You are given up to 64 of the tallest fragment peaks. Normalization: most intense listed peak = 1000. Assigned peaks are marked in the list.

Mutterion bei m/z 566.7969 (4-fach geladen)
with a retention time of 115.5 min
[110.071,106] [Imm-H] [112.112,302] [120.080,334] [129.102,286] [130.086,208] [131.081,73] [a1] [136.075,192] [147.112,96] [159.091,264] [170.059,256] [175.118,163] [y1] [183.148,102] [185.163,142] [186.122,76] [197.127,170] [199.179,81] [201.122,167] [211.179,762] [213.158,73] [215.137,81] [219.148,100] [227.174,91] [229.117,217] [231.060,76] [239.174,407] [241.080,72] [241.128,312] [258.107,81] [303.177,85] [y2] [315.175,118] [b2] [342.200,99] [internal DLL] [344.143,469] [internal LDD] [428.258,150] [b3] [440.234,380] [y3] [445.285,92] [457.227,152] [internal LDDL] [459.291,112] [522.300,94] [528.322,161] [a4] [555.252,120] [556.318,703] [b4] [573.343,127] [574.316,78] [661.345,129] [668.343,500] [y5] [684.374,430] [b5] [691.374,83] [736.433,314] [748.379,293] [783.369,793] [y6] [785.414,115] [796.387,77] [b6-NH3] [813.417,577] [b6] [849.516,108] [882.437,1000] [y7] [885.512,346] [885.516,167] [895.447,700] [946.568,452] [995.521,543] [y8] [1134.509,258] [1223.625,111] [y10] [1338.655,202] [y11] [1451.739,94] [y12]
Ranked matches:
#1 (cam)-TRLQQELDDLLVDLDHQR - 75%
#2 something else - 25%
Observed mass: 2263.158 Da

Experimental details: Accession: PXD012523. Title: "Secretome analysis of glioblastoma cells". This sample is of Homo sapiens origin. Recorded for this sample: strain: LN308 glioblastoma cell line; material: conditioned medium (secretome); medium: serum-free DMEM; extract: ethanol-precipitated proteins, tryptic digest. The peptides result from digestion with trypsin. The peptides were measured on Q Exactive.